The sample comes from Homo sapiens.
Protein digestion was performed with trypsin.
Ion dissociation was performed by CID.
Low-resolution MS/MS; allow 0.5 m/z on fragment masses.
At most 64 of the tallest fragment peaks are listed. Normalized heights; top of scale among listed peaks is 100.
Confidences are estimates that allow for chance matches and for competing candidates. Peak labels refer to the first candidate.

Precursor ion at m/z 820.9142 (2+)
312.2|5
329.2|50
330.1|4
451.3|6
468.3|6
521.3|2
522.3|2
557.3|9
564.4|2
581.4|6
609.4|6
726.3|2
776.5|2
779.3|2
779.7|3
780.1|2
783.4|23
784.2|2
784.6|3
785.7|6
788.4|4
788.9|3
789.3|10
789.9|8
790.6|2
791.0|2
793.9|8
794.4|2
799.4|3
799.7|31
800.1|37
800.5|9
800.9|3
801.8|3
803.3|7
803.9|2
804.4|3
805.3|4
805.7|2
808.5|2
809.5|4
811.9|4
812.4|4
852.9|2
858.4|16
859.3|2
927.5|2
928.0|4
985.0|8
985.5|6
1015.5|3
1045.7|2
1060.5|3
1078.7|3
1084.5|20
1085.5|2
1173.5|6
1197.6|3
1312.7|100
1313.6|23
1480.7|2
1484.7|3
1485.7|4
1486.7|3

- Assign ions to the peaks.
  - y3-NH3, 312.2
- y3, 329.2
- b1, 468.3
- y5, 557.3
- b2, 581.4
- b4, 783.4
- precursor-H2O(2+), 811.9
- y7, 858.4
- y7 iso1, 859.3
- y9, 1060.5
- b6, 1084.5
- b6 iso1, 1085.5
- y10, 1173.5
- b7, 1197.6
- b8, 1312.7
- b8 iso1, 1313.6

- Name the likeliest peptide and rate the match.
  (+304.21)-YISDWDLDPGR (99%)

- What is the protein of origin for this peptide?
  Single-stranded DNA cytosine deaminase (AICDA, Q9GZX7), residues 64 to 74.

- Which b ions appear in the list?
  b1, b2, b4, b6, b7 and b8.